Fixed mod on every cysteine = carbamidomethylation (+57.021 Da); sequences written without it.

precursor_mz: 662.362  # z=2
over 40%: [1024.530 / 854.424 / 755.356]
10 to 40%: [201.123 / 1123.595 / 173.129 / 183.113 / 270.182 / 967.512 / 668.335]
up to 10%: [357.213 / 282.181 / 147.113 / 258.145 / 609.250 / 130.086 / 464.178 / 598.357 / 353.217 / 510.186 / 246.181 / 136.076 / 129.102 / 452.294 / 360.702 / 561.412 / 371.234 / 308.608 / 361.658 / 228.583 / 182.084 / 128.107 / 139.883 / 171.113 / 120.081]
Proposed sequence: VTVGLVSGSDYVK - 99%
PTMs: none; Calculated mass: 1322.7082 Da; Matched intensity: 86%; Cleavages seen: 7 of 12; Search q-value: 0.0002; Source protein: Phosphomannomutase (LOC113508098, A0A7E5X131); Neutral mass: 1322.709 Da; Residues whose order the peaks leave open: V1-T2, S7-Y11
What each peak is: [(129.102, "y1-H2O"), (130.086, "y1-NH3"), (136.076, "imm. Y"), (147.113, "y1"), (171.113, "int(GL)"), (173.129, "a2"), (183.113, "b2-H2O"), (201.123, "b2"), (246.181, "y2"), (258.145, "int(TVG)"), (270.182, "int(VGL)"), (282.181, "b3-H2O"), (357.213, "b4"), (755.356, "y7"), (854.424, "y8"), (967.512, "y9"), (1024.530, "y10"), (1123.595, "y11")]

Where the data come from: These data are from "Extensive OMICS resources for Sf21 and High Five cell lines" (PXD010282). Species listed for the study: Spodoptera frugiperda and Trichoplusia ni. Conditions of this sample: strain: High Five; material: cells; extract: tryptic peptides, high pH reversed-phase prefractionated; method: MaxQuant Andromeda peak list, HCD FTMS. The proteins underwent trypsin digestion. The peak lists were processed by MaxQuant, which moves fragments of known charge to their 1+ m/z.